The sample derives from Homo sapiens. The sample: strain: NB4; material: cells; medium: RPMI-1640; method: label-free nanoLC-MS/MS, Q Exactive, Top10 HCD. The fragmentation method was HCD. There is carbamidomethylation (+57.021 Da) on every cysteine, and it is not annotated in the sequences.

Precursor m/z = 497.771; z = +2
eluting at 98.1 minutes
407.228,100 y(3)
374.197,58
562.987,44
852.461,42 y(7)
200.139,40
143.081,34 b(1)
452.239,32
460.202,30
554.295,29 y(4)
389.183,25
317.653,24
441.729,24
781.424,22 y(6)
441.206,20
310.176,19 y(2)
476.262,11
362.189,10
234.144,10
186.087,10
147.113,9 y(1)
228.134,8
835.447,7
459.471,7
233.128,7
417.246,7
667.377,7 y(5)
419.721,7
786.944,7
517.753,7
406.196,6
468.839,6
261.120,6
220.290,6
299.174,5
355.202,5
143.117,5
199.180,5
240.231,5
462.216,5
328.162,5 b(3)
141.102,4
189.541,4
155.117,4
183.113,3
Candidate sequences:
#1 [+43.0058]-VANLFPYK - toss-up
#2 [+43.0058]-VANIFPYK - toss-up
Neutral mass: 993.527 Da